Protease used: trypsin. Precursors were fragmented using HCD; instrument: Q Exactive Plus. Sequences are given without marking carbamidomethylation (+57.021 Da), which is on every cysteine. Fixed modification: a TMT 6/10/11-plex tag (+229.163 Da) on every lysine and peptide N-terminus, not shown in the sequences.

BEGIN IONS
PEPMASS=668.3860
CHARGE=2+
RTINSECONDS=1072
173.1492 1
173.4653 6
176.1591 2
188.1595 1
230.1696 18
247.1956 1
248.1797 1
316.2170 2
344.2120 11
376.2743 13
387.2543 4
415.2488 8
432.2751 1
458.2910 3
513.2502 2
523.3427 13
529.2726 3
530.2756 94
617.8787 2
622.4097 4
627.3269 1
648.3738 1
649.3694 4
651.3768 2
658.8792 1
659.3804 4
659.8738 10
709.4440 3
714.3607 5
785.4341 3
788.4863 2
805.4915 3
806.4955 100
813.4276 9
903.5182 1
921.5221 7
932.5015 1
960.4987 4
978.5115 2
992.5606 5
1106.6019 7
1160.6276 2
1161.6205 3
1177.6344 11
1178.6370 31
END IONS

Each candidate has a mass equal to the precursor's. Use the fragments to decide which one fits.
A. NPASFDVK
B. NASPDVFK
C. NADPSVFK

C; NADPSVFK.

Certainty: 99%
Peak assignments: 376.27: y1; 523.34: y2; 622.41: y3; 709.44: y4; 806.50: y5; 921.52: y6; 992.56: y7; 344.21: b1; 415.25: b2; 530.28: b3; 627.33: b4; 714.36: b5; 813.43: b6; 960.50: b7; 788.49: y5-H2O; 903.52: y6-H2O; 513.25: b3-NH3; 316.22: a1; 387.25: a2; 785.43: a6; 932.50: a7; 659.38: precursor-H2O(2+); 659.87: precursor-NH3(2+); 230.17: tag ion